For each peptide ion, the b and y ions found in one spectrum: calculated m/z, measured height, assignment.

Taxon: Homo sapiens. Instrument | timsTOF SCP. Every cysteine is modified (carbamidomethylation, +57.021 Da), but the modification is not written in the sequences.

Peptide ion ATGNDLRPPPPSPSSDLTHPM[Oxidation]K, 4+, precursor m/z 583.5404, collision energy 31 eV
294.148   16 = y2
344.156   49 = b4
391.201   75 = y3
413.214   52 = b8++
461.741   65 = b9++
510.267   74 = b10++
516.245   47 = y9++
528.260   52 = y4
564.771   100 = y10++
629.308   25 = y5
656.814   42 = y12++
694.352   49 = b14++
705.340   49 = y13++
728.369   29 = b7
742.392   27 = y6
802.393   48 = y15++
825.421   25 = b8
857.419   40 = y7
880.443   65 = y16++
944.451   46 = y8
1031.483   37 = y9
1116.580   12 = b11
1128.535   20 = y10
1215.567   67 = y11

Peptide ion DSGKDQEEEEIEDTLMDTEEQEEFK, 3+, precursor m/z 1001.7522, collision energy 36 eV
294.181   84 = y2
423.224   58 = y3
503.210   54 = b5
509.702   91 = b9++
552.266   100 = y4
574.223   72 = b10++
630.765   72 = b11++
631.268   71 = b6
680.325   27 = y5
695.286   100 = b12++
699.808   75 = y11++
752.800   51 = b13++
760.311   41 = b7
803.324   84 = b14++
809.368   64 = y6
859.866   74 = b15++
872.367   70 = y14++
925.386   72 = b16++
938.410   65 = y7
982.899   95 = b17++
993.430   72 = y16++
1039.458   69 = y8
1097.944   28 = b19++
1154.485   87 = y9
1162.466   52 = b20++
1260.523   80 = b11
1285.525   47 = y10
1429.072   46 = b24++

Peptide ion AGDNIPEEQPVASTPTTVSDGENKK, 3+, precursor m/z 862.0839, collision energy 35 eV
244.093   40 = b3
358.136   37 = b4
389.251   16 = y3
471.220   100 = b5
489.249   33 = y9++
568.273   19 = b6
575.315   17 = y5
588.299   25 = y11++
638.823   36 = y12++
682.339   30 = y13++
697.315   15 = b7
767.391   40 = y15++
777.374   8 = y7
815.918   22 = y16++
826.358   22 = b8
876.442   23 = y8
879.947   35 = y17++
944.468   24 = y18++
954.416   3 = b9
977.490   30 = y9
1057.516   65 = y20++
1114.058   31 = y21++
1171.079   25 = y22++
1175.590   20 = y11
1221.575   7 = b12
1409.654   16 = b14